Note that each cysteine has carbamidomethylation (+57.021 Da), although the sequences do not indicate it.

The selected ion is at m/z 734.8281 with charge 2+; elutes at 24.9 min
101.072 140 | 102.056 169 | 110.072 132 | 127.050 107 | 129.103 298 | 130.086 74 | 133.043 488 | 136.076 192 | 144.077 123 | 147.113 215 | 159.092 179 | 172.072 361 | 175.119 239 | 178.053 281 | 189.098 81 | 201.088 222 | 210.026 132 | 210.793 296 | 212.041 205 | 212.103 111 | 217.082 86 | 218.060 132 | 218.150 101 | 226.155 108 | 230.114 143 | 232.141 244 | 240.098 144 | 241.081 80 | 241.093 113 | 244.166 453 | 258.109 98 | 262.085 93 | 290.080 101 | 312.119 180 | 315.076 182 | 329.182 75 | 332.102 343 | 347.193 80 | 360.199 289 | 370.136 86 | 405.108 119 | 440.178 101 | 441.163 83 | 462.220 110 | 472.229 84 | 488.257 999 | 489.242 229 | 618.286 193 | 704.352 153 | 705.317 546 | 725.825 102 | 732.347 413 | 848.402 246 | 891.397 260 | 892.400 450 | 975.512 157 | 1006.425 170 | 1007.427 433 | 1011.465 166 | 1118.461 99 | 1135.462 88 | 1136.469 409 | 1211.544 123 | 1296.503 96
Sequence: QEAEYGTEVDEAK - 0.99
Precursor error: +3.5 ppm
Observed mass: 1467.642 Da
Residues whose order the peaks leave open: Q1-E2, A3-E4, G6-V9
Peak labels: y1 = 147.11, y2 = 218.15, y3 = 347.19, y4 = 462.22, y8 = 848.40, y9 = 1011.47, y11 = 1211.54, b2 = 258.11, b9 = 1007.43, y1-H2O = 129.10, y1-NH3 = 130.09, y3-H2O = 329.18, b2-H2O = 240.10, b2-NH3 = 241.08, b3-NH3 = 312.12, b4-H2O = 440.18, b4-NH3 = 441.16, a1 = 101.07, a2 = 230.11, parent-H2O++ = 725.83, E immonium = 102.06, Y immonium = 136.08

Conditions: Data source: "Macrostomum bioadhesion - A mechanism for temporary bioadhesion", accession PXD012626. The sample derives from Macrostomum lignano. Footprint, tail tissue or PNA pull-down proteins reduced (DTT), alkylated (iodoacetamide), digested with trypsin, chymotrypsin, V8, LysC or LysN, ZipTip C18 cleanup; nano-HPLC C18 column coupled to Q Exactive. Sample conditions: strain: DV1; material: tail tissue; extract: deglycosylated. Digested with trypsin. MS instrument: Q Exactive | fragmentation: HCD.